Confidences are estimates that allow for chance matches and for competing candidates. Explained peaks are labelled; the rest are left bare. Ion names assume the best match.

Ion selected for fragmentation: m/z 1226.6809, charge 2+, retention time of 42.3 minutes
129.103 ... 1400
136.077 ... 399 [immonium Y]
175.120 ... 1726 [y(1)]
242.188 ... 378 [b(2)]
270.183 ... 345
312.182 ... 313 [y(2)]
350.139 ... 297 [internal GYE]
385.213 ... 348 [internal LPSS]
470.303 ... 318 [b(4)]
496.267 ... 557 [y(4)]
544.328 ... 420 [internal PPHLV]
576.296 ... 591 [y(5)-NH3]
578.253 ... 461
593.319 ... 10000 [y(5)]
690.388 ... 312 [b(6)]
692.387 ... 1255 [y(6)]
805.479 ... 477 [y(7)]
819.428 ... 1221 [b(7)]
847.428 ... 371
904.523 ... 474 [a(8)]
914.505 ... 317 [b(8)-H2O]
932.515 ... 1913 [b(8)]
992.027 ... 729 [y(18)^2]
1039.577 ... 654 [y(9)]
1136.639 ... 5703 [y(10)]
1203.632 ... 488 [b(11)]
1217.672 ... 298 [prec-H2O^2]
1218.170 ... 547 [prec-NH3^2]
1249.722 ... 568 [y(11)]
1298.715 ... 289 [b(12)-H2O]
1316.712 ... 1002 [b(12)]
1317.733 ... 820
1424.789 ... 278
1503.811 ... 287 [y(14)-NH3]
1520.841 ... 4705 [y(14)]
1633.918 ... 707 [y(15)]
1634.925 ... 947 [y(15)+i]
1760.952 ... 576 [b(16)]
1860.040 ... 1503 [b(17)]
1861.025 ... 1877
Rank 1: IKLDGYELPSSLPPHLVPPSHR
Chance of being right: 0.90
Modifications: none; Elemental formula: C113H178N30O31; Mass error: +8.1 ppm; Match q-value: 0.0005; Protein match: EH domain-containing protein 4 (EHD4, Q9H223); Location: 513-534

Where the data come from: Source organism: Homo sapiens. The sample: strain: HEK293T; material: cell lysate; genotype: Flag empty vector; treatment: bait: none (Flag empty vector control); extract: anti-FLAG M2 immunoprecipitation, whole gel lane. The digesting enzyme was trypsin. The peptide ions were fragmented by HCD; the mass spectrometer was Q Exactive HF.